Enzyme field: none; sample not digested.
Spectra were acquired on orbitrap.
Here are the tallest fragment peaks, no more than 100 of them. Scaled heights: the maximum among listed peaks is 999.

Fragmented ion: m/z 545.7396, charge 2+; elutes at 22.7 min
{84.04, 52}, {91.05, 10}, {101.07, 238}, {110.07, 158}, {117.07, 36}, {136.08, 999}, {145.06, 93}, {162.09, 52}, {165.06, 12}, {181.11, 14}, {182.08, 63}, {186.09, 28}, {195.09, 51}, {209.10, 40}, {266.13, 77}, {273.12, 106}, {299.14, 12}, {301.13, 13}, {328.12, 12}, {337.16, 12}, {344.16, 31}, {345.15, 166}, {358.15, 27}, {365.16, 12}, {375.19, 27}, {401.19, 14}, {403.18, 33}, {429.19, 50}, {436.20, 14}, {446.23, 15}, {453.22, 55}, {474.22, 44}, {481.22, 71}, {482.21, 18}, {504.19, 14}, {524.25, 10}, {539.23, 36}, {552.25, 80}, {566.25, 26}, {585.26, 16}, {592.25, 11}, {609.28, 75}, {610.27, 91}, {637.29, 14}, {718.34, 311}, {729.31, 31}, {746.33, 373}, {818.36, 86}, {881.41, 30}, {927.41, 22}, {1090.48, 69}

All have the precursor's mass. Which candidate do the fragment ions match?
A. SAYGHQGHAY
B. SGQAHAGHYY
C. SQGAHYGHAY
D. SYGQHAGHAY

It's B: SGQAHAGHYY.

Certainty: 0.99
Ions assigned:
84.04	imm Q-NH3
101.07	imm Q
110.07	imm H
117.07	a2
136.08	imm Y
145.06	b2
181.11	internal-AH-CO
182.08	y1
186.09	internal-GQ
195.09	internal-GH
209.10	internal-AH
266.13	internal-HAG
273.12	b3
301.13	internal-HY
337.16	internal-QAH
344.16	b4
345.15	y2
358.15	internal-GHY
365.16	b8-NH3 2+
403.18	internal-HAGH
429.19	internal-AGHY
453.22	a5
481.22	b5
482.21	y3
539.23	y4
552.25	b6
592.25	b7-NH3
609.28	b7
610.27	y5
718.34	a8
729.31	b8-NH3
746.33	b8
818.36	y7
1090.48	precursor